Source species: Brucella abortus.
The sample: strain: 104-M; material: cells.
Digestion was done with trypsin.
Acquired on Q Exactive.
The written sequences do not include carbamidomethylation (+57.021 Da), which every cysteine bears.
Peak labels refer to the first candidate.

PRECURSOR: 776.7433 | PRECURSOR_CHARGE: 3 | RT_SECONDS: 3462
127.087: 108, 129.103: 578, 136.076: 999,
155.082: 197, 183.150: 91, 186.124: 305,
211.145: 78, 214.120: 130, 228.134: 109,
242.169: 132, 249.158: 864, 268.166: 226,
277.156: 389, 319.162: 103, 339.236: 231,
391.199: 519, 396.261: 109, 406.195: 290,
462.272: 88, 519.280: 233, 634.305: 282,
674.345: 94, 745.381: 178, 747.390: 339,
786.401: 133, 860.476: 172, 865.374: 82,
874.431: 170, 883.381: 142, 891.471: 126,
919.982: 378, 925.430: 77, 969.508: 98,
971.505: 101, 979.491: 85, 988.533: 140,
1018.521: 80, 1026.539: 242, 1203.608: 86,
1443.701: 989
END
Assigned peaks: int(GP-CO) at 127.087; y(1)-H2O at 129.103; immonium Y at 136.076; int(GP) at 155.082; int(PL-CO) at 183.150; int(NV-CO) at 186.124; int(PL) at 211.145; int(NV) at 214.120; int(LN) at 228.134; a(2) at 249.158; int(GPL) at 268.166; b(2) at 277.156; y(3) at 319.162; b(3) at 391.199; int(GPLK) at 396.261; y(4) at 406.195; y(5) at 519.280; y(6) at 634.305; y(7) at 747.390; y(14)(2+) at 786.401; y(8) at 860.476; y(16)(2+) at 891.471; y(17)(2+) at 919.982; y(18)(2+) at 969.508; y(9)-NH3 at 971.505; y(9) at 988.533; y(19)(2+) at 1026.539; y(13) at 1443.701
Sequences that fit:
#1 YLNVGPLKPENDQLIDISGDK, probability 99%
Chemical formula: C103H166N26O35 | Calculated mass: 2327.2009 Da | Share of listed intensity explained: 85% | Bonds covered: 13 of 20 | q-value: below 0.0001 | Observed mass: 2327.208 Da | Residues whose order the peaks leave open: Y1-L2, P6-L7, P9-D12, G19-K21